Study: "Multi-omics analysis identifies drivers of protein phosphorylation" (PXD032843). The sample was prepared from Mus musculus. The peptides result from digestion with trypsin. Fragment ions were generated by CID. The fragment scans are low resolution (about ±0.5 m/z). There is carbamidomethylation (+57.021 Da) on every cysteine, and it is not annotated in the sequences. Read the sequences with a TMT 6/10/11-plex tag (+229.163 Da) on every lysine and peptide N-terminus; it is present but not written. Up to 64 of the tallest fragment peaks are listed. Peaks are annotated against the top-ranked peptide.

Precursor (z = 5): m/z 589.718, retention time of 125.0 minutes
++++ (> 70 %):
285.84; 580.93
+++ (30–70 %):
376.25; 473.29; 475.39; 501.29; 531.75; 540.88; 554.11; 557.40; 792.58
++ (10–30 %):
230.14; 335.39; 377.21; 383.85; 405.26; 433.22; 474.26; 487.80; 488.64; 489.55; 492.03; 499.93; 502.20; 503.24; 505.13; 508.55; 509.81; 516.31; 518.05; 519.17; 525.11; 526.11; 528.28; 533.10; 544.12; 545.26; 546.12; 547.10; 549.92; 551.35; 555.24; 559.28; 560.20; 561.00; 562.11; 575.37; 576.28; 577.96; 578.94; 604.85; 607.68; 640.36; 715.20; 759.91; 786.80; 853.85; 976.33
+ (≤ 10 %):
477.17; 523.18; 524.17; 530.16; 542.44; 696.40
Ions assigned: y1+ +K at 376.25; y2+ +P at 473.29; y3++ +P at 285.84; b3+ +TAV at 501.29; y1+ isotope at 377.21; y2+ isotope at 474.26; b3+ isotope at 502.20
Putative peptide: TAVAPPPLPGANNSGSET(ph)PPPLPPK (40%); alternatively TAVAPPPLPGANNS(ph)GSETPPPLPPK (25%); alternatively TAVAPPPLPGANNSGS(ph)ETPPPLPPK (20%)
From protein: WAS/WASL-interacting protein family member 3 (Wipf3, P0C7L0)
Taxon: Mus musculus
Measured neutral mass: 2943.554 Da